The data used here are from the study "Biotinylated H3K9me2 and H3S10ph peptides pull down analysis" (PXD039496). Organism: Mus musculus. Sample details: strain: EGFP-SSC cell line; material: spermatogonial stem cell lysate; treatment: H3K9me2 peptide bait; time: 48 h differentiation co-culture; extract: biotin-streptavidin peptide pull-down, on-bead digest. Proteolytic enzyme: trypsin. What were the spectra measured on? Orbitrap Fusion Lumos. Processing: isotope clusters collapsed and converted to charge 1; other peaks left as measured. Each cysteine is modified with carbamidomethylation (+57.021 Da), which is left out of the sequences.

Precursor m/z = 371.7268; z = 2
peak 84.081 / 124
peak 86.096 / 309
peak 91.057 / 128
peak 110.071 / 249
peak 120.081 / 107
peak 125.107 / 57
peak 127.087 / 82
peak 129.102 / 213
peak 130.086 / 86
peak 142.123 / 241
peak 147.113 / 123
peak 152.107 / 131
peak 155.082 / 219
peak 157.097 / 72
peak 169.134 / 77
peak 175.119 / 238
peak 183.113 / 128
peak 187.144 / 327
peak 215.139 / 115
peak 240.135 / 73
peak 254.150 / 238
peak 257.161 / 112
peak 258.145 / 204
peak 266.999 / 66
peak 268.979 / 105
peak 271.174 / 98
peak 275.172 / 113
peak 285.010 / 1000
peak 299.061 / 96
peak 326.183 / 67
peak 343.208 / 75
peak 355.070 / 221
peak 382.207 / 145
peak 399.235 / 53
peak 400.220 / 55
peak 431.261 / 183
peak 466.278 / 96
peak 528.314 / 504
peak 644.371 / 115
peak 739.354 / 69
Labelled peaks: 528.314 (y5), 187.144 (a2), 86.096 (imm L/I), 254.150 (internal-PGV), 129.102 (y1-H2O), 258.145 (y2-NH3), 431.261 (y4), 382.207 (internal-PGVQ), 84.081 (imm K-NH3), 147.113 (y1), 215.139 (b2), 275.172 (y2), 257.161 (y2-H2O), 130.086 (y1-NH3)
Possible sequences:
1) LTPGVQK (0.98)
PTMs: none; Explained intensity: 42%; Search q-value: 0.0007; Source protein: Ribosome quality control complex subunit NEMF (Nemf, Q8CCP0); Location: 1003-1009; Taxon: Mus musculus; Neutral mass: 741.439 Da; Order not shown by the fragments: L1-T2, G4-V5